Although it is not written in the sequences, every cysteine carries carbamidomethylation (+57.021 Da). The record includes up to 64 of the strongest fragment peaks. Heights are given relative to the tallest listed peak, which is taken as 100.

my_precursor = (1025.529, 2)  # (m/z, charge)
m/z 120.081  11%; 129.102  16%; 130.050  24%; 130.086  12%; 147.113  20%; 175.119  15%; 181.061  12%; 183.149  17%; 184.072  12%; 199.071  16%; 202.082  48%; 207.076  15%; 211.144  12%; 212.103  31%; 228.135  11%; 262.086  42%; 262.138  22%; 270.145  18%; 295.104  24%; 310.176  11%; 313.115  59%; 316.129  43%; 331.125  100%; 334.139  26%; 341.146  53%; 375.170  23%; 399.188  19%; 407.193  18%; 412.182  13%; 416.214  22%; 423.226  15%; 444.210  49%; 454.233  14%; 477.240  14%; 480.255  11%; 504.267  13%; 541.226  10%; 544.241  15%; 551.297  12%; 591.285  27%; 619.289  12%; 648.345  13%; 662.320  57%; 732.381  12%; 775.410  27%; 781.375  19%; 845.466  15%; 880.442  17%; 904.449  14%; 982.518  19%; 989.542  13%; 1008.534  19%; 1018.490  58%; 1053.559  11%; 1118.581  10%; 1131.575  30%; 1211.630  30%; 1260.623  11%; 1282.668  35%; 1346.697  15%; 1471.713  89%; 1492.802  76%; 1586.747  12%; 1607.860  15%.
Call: [Acetyl]-SSNINPLAGTAHLLDELDK (99%)
Elemental formula: C88H144N24O32
Calculated monoisotopic mass: 2049.0378 Da
Cleavages seen: 14 of 18
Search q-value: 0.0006
From protein: U6 snRNA-associated Sm-like protein LSm1 (LOC118276054, A0A2H1VYC2)
Measured neutral mass: 2049.043 Da
Order not fixed by the main ion series: S2-N3, P6-L7, G9-T10, E16-L17
Fragment assignments:
mz,ion
331.125,b3
1492.802,y14
313.115,b3-H2O
444.210,b4
1282.668,y12
1211.630,y11
130.050,b1
262.138,y2
416.214,a4
147.113,y1
982.518,y8
129.102,y1-H2O
199.071,b2-H2O
845.466,y7
504.267,y4
619.289,y5
732.381,y6
130.086,y1-NH3
1053.559,y9
541.226,b5-NH3

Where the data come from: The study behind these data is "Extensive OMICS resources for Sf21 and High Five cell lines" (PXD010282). Species in the dataset: Spodoptera frugiperda and Trichoplusia ni. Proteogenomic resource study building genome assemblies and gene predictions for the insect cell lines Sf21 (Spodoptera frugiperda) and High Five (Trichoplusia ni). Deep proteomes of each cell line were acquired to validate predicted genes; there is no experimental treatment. Sample conditions: strain: Sf21; material: cells; extract: tryptic peptides, high pH reversed-phase prefractionated; method: MaxQuant Andromeda peak list, HCD FTMS. Enzymatic digestion was performed using trypsin. The peak lists were processed by MaxQuant, which moves fragments of known charge to their 1+ m/z.